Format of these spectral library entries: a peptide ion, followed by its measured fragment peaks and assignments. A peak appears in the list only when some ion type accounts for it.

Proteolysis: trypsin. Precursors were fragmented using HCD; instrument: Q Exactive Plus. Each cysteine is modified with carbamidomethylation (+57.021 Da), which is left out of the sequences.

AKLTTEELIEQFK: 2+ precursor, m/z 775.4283
120.080 14 imm(F)
129.102 100 y1-H2O
130.086 8 y1-NH3
147.112 13 y1
183.112 5 b2-NH3
187.143 4 int. LT-CO
200.138 38 b2
215.137 5 int. LT
294.179 12 y2
295.211 15 b3-H2O
313.221 17 b3
404.227 6 y3-H2O
405.211 6 y3-NH3
414.269 5 b4
422.237 8 y3
533.270 6 y4-H2O
551.279 20 y4
664.363 11 y5
739.903 5 y12 2+
766.414 5 prec-H2O 2+
773.402 3 b7
777.448 10 y6
886.483 5 b8
906.487 12 y7
999.569 3 b9
1035.529 12 y8
1136.577 21 y9
1237.624 32 y10
1350.708 23 y11
Est. probability: 0.99

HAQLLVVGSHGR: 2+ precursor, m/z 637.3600
101.071 15 imm(Q)
110.071 100 imm(H)
175.119 23 y1
181.108 19 a2
209.103 95 b2
319.151 25 b3-H2O
337.161 18 b3
450.247 17 b4
513.247 22 y5
524.309 17 y10-H2O 2+
612.316 27 y6
628.352 26 prec-H2O 2+
628.844 29 prec-NH3 2+
662.396 15 b6
711.387 34 y7
824.474 36 y8
937.547 34 y9
1065.616 63 y10
1136.641 30 y11
Est. probability: 0.99

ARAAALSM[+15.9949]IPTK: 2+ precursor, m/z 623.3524
86.097 68 imm(L/I)
129.102 63 y1-H2O
130.086 22 y1-NH3
147.112 54 y1
171.112 14 int. PT-CO
199.107 17 int. PT
211.120 8 b2-NH3
214.118 6 int. AAA
248.160 21 y2
269.159 7 b6-NH3 2+
327.200 15 y3-H2O
345.212 100 y3
385.701 7 b8-H2O 2+
554.341 9 b6
591.352 80 prec-CH4SO 2+
614.346 11 prec-H2O 2+
641.374 8 b7
724.408 27 b8-CH4SO
788.406 34 b8
837.491 41 b9-CH4SO
873.495 46 a9
901.489 34 b9
Est. probability: 0.99

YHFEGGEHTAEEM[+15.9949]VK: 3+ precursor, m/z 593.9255
129.102 21 y1-H2O
130.086 15 y1-NH3
136.076 18 imm(Y)
147.113 21 y1
246.181 9 y2
249.123 11 int. FE-CO
257.140 8 int. HF-CO
273.134 29 a2
277.118 7 int. FE
285.134 9 int. HF
301.129 100 b2
329.218 6 y3-CH4SO
448.197 14 b3
522.260 6 y4
539.569 9 y14 3+
570.268 8 y11-CH4SO 2+
602.271 8 y11 2+
651.296 8 y5
666.789 7 y12 2+
708.323 16 y13-CH4SO 2+
722.335 15 y6
731.318 8 y13-H2O 2+
740.322 21 y13 2+
759.390 19 y7-CH4SO
820.324 11 b7
823.386 15 y7
Est. probability: 0.99

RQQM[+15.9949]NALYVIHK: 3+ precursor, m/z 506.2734
110.071 38 imm(H)
129.102 100 y1-H2O
130.086 38 y1-NH3
136.075 59 imm(Y)
147.113 64 y1
266.161 9 y2-H2O
284.171 13 y2
373.173 10 b6 2+
397.255 9 y3
413.222 7 b3
560.256 8 b4
659.392 16 y5
674.299 14 b5
745.328 11 b6
772.476 7 y6
Est. probability: 0.99